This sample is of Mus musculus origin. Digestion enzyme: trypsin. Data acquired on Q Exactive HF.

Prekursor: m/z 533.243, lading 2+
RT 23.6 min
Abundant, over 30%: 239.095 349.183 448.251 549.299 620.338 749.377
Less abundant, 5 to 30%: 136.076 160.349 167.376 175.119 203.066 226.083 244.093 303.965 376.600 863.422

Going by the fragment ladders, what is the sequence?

The precursor at m/z 533.243, charge 2+, has a neutral mass of 1064.471 Da.

y series, C-terminal end first, starting from the mass of water plus a proton (19.018):
y1 175.119: +156.101 = R
y3 349.183: +174.064 = a mass that would fit S + S
y4 448.251: +99.068 = V
y5 549.299: +101.048 = T
y6 620.338: +71.039 = A
y7 749.377: +129.039 = E
y8 863.422: +114.045 = N
Going from the last y ion to the whole peptide (MH+): 202.06 = a gap that may be D + S (this step gives no order)

The steps fix {202.06}NEATV{174.064}R, where a mass stands for residues that they leave open.

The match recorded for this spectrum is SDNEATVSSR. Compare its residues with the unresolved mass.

- SD: calculated 202.059, observed 202.06
- SS: calculated 174.064, observed 174.064
Whole peptide: calculated 1064.473 Da, measured 1064.471.

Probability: 99%
Peak identities:
- 175.119: y(1)+
- 349.183: y(3)+
- 448.251: y(4)+
- 549.299: y(5)+
- 620.338: y(6)+
- 749.377: y(7)+
- 863.422: y(8)+
- 203.066: b(2)+
- 226.083: internal NE-H2O
- 244.093: internal NE